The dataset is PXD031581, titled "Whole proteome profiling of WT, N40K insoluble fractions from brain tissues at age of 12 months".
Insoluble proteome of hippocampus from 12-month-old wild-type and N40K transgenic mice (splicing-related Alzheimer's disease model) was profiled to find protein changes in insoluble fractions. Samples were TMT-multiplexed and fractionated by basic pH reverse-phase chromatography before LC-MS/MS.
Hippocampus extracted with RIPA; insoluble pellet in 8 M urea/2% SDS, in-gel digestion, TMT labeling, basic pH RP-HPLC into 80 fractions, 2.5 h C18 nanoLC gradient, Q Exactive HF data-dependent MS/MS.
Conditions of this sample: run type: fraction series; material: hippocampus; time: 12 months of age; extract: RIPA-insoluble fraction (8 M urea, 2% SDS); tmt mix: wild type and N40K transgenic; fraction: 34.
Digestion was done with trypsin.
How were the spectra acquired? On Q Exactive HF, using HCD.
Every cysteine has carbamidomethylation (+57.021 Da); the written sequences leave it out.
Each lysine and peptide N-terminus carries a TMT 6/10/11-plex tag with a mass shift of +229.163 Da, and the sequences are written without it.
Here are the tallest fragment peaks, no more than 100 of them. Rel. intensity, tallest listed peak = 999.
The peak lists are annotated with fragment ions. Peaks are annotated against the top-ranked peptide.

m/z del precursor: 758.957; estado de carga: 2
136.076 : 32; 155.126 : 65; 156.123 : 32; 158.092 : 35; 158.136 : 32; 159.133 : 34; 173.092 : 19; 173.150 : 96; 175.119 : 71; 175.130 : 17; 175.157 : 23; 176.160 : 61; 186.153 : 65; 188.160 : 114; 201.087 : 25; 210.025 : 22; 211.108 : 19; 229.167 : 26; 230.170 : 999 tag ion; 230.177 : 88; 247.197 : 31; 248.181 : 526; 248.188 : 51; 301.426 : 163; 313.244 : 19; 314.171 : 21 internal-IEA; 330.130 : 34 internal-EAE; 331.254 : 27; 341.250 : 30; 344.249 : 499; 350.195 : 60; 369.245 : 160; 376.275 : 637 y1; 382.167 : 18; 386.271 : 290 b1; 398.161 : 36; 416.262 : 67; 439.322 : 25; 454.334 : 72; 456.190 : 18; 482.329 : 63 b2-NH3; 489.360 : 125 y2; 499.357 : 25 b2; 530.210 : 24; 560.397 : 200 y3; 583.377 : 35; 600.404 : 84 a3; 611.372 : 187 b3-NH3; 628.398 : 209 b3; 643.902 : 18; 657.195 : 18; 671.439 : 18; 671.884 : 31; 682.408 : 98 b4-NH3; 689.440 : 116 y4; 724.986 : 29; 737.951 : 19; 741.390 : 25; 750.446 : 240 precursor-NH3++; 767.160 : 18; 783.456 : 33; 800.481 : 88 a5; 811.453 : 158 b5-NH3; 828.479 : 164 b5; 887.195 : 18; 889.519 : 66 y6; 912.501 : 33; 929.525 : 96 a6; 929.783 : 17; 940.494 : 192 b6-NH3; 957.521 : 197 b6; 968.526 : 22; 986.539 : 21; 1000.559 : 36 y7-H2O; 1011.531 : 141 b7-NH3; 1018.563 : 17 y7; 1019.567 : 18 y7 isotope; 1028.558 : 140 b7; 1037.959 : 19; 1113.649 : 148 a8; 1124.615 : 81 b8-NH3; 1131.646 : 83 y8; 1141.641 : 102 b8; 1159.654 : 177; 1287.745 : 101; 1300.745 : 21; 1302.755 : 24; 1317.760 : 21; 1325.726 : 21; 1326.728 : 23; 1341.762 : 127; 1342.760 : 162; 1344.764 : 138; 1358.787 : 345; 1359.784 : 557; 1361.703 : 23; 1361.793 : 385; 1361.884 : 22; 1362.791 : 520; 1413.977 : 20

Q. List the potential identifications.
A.
- RIEAEEAIK (confidence 0.99)

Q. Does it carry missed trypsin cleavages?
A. 1 left uncut: after R1.

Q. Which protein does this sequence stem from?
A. ELAV-like protein 4 (Elavl4, Q61701), residues 188 to 196 (other genes whose proteins hold it: 2).

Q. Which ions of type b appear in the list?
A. b1, b2, b3, b5, b6, b7 and b8.

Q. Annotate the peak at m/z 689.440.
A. The annotation at m/z 689.440 is y4, which stands for the last 4 residues (EAIK), charge 1+.